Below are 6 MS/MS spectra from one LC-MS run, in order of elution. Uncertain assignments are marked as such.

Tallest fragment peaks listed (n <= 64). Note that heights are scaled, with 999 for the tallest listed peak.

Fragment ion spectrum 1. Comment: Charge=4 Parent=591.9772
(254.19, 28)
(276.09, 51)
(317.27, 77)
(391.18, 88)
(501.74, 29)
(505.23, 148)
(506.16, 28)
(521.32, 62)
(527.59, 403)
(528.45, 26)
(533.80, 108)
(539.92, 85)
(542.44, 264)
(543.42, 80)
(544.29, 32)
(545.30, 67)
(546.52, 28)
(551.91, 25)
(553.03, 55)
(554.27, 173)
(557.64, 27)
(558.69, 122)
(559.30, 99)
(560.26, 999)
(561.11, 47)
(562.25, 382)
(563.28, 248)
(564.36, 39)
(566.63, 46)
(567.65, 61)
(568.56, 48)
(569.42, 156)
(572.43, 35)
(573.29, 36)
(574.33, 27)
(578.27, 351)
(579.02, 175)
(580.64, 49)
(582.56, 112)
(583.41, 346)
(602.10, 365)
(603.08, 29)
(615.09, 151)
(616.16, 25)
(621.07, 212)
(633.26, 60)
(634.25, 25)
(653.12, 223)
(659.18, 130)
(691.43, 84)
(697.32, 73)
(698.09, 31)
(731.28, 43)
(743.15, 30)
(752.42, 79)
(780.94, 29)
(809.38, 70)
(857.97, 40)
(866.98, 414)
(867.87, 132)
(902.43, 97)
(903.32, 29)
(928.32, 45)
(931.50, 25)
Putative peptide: DC[Carbamidomethyl]KEEENKSS[Phospho]SEGGDAGNDTR
P(correct): 45%
Runners-up: DC[Carbamidomethyl]KEEENKS[Phospho]SSEGGDAGNDTR, probability 25%; DC[Carbamidomethyl]KEEENKSSS[Phospho]EGGDAGNDTR, probability 25%
The fragments leave the site open.
Ions assigned under the best match:
ion	m/z
b15²⁺	866.98
y5	562.25
b16³⁺	602.10
b15³⁺	578.27
b17³⁺	621.07
b16-H3PO4³⁺	569.42
y4	505.23
b18³⁺	659.18
b16²⁺	902.43
y3	391.18
y11²⁺	539.92
b12²⁺	752.42
b14²⁺	809.38
y6	633.26
b13²⁺	780.94
y4 isotope	506.16
y6 isotope	634.25

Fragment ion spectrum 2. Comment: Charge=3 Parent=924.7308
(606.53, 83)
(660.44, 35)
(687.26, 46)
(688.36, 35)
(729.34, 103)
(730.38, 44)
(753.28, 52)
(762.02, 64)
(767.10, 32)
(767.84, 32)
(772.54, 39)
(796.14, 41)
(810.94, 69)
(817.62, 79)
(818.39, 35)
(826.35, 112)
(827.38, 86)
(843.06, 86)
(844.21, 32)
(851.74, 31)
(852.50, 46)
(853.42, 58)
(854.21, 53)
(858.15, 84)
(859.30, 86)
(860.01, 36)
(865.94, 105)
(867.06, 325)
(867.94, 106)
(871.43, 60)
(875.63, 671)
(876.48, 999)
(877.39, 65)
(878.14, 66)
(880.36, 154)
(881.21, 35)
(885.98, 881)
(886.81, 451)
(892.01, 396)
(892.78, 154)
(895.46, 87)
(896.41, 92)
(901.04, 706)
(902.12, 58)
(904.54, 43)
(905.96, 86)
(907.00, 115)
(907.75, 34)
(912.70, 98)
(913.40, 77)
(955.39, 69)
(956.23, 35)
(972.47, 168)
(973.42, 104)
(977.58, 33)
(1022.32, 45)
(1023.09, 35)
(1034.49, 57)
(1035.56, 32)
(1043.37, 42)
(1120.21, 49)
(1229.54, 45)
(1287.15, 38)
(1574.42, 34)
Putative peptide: AKPAAQS[Phospho]EEETATS[Phospho]PAASPTPQSAER
P(correct): 40%
Runners-up: AKPAAQSEEETAT[Phospho]S[Phospho]PAASPTPQSAER, probability 20%; AKPAAQSEEET[Phospho]ATS[Phospho]PAASPTPQSAER, probability 15%; AKPAAQS[Phospho]EEETAT[Phospho]SPAASPTPQSAER, probability 5%
The fragments leave the site open.
Ions assigned under the best match:
ion	m/z
b17²⁺	901.04
prec-H3PO4³⁺	892.01
y9	972.47
y16²⁺	826.35
y9 isotope	973.42
b18-H3PO4²⁺	895.46
y12²⁺	606.53
y6	687.26
y24²⁺	1287.15
b17-H3PO4²⁺	851.74

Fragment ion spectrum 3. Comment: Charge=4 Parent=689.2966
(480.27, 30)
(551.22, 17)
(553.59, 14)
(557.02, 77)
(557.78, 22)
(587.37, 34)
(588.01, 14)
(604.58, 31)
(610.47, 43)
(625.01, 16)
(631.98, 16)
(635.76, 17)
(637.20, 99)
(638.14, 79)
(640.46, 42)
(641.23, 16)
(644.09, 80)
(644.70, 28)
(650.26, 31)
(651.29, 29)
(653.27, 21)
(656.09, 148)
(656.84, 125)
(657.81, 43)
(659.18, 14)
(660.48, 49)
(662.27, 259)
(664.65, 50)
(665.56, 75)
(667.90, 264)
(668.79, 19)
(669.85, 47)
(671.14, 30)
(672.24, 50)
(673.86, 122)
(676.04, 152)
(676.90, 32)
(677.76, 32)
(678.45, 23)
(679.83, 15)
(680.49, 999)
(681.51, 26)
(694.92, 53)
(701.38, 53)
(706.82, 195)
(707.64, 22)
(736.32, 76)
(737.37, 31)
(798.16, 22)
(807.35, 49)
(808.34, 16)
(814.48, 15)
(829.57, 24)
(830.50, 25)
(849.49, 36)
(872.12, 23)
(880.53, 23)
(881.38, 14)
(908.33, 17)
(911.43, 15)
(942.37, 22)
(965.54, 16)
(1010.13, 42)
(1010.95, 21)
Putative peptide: HIKEEPLS[Phospho]EEEPC[Carbamidomethyl]TSTAVPS[Phospho]PEK
P(correct): 70%
Runners-up: HIKEEPLSEEEPC[Carbamidomethyl]TS[Phospho]TAVPS[Phospho]PEK, probability 10%; HIKEEPLSEEEPC[Carbamidomethyl]T[Phospho]STAVPS[Phospho]PEK, probability 5%
The fragments leave the site open.
Ions assigned under the best match:
ion	m/z
b18³⁺	706.82
b17³⁺	673.86
y5 or b5	637.20
y6	736.32
y7	807.35
y6 isotope	737.37
y7 isotope	808.34

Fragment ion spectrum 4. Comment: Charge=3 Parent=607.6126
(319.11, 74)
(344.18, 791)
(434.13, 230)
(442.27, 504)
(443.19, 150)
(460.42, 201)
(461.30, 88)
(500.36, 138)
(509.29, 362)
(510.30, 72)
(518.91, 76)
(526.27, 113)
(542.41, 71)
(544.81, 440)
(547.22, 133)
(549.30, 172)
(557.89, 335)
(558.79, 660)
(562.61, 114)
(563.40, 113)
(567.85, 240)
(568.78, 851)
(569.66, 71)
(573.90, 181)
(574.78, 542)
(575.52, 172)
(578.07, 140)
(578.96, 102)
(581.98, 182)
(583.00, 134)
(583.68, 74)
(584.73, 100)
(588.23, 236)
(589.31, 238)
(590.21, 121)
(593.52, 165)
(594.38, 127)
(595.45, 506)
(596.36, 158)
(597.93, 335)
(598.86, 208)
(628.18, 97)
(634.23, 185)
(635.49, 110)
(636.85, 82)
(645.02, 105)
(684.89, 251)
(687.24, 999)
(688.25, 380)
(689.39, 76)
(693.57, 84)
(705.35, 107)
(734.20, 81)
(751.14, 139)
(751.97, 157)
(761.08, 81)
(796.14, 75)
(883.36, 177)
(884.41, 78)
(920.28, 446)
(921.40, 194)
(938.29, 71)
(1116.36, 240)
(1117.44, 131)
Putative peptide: ETS[Phospho]PTRGEPVPAWEGK
P(correct): 80%
Runners-up: ET[Phospho]SPTRGEPVPAWEGK, probability 5%
The fragments leave the site open.
Ions assigned under the best match:
ion	m/z
y6	687.24
y6²⁺	344.18
b10-H2O²⁺ or y15-H2O³⁺	558.79
prec-H3PO4³⁺	574.78
y8²⁺	442.27
y6 isotope	688.25
b9-H2O²⁺	509.29
b10²⁺	567.85
y8	883.36
b6-H2O	734.20
y8 isotope	884.41
b10-H3PO4²⁺	518.91
y14²⁺	796.14
b8	938.29

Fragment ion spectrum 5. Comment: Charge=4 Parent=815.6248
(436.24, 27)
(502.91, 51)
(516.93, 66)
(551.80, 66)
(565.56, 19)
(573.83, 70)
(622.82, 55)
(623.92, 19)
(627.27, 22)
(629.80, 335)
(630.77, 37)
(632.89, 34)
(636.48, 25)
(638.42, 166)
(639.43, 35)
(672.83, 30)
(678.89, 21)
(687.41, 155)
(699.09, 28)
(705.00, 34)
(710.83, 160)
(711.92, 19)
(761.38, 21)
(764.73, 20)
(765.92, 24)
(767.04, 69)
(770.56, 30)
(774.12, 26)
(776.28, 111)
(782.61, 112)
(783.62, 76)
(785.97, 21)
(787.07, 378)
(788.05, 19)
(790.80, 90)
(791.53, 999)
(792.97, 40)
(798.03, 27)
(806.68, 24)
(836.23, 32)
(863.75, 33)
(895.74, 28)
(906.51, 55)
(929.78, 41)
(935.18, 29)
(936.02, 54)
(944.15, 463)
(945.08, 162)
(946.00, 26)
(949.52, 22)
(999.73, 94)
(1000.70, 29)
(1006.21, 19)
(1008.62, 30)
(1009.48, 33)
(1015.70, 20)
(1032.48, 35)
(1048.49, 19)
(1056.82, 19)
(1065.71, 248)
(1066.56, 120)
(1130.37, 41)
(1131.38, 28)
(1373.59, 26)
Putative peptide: ITNHEDGS[Phospho]PVNEPNETT[Phospho]PLTEPEKLPLK
P(correct): 60%
Runners-up: ITNHEDGS[Phospho]PVNEPNET[Phospho]TPLTEPEKLPLK, probability 15%; ITNHEDGS[Phospho]PVNEPNETTPLT[Phospho]EPEKLPLK, probability 10%; IT[Phospho]NHEDGSPVNEPNETT[Phospho]PLTEPEKLPLK, probability 5%
The fragments leave the site open.
Ions assigned under the best match:
ion	m/z
prec-H3PO4⁴⁺	791.53
y16²⁺	944.15
y16³⁺	629.80
y18²⁺	1065.71
b12-H3PO4²⁺	638.42
y18³⁺	710.83
y20³⁺	776.28
y17-H2O²⁺	999.73
b11-H3PO4²⁺	573.83
b10-H3PO4²⁺	516.93
b10	1130.37
b14²⁺	792.97
b10-H3PO4	1032.48
b8-H3PO4	836.23
y17²⁺	1008.62
b10 isotope	1131.38
b12	1373.59
b17-H3PO4²⁺	949.52

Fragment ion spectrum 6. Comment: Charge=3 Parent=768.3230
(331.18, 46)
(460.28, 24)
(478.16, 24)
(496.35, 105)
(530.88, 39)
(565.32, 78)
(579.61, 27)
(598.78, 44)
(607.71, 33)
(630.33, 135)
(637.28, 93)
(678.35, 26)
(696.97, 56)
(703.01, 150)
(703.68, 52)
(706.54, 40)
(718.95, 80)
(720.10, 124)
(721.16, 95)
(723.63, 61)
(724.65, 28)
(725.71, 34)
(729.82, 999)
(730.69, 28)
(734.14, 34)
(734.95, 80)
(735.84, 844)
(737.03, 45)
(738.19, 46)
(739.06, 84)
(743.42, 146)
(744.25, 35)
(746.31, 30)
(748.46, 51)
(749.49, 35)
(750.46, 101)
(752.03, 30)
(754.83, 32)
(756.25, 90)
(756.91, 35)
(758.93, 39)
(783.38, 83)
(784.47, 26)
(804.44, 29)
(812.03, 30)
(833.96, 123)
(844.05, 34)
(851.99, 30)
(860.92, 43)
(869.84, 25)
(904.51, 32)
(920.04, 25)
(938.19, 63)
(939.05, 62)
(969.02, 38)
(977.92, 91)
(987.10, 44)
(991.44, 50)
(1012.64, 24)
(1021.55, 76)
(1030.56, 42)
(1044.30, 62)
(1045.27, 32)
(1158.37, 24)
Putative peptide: HEGLAET[Phospho]PETS[Phospho]PESLSFSPK
P(correct): 80%
Runners-up: HEGLAETPET[Phospho]S[Phospho]PESLSFSPK, probability 15%
The fragments leave the site open.
Ions assigned under the best match:
ion	m/z
prec-H3PO4³⁺	735.84
y13²⁺	743.42
y11²⁺	630.33
y14²⁺	833.96
y9²⁺	496.35
b6	637.28
b17-H2O²⁺	977.92
y5	565.32
b9	1044.30
y9	991.44
y3	331.18
y10-H3PO4²⁺	530.88
b11-H3PO4²⁺	607.71
b9 isotope	1045.27
y6	678.35
b15²⁺	869.84
y4-H2O	460.28
y4	478.16
y10	1158.37

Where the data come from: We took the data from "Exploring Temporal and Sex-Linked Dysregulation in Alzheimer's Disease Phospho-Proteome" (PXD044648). The sample material stems from Mus musculus. Recorded for this sample: material: hippocampus; time: 9 months of age; extract: TiO2-enriched phosphopeptides. The proteins had been digested by trypsin. Which instrument and fragmentation? LTQ Orbitrap Elite and CID. The fragment scans are low resolution (about ±0.5 m/z).